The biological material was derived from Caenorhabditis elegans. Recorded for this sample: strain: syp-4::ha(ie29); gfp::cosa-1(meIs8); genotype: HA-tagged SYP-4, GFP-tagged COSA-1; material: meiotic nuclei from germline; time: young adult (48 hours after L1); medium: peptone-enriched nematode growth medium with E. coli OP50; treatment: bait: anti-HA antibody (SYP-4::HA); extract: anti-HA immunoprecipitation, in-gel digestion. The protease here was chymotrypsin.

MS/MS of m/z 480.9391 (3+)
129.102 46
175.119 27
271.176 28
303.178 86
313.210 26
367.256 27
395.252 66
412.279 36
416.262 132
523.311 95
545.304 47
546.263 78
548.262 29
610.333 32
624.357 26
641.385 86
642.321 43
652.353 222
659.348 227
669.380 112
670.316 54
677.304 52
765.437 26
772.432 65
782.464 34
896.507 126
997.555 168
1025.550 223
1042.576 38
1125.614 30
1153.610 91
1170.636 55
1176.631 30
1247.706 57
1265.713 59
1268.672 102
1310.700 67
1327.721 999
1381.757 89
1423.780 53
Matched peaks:
| m/z | ion |
|---|---|
| 416.262 | y3 +QRL |
| 545.304 | y4 +E |
| 659.348 | y5 +N |
| 772.432 | y6 +I |
| 313.210 | b2 +RR |
| 412.279 | b3 +V |
| 669.380 | b5 +QE |
| 782.464 | b6 +I |
| 896.507 | b7 +N |
| 1025.550 | b8 +E |
| 1153.610 | b9 +Q |
| 271.176 | y2-NH3 |
| 642.321 | y5-NH3 |
| 395.252 | b3-NH3 |
| 523.311 | b4-NH3 |
| 652.353 | b5-NH3 |
| 765.437 | b6-NH3 |
| 641.385 | a5 |
| 997.555 | a8 |
| 1125.614 | a9 |
Top candidate: RRVQEINEQRL, probability 99%
PTMs: none; Calculated monoisotopic mass: 1439.7957 Da; Explained intensity: 48%; Bond coverage: 7 of 10; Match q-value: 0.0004; Protein's organism: Caenorhabditis elegans; Residues whose order the peaks leave open: Q4-E5, R10-L11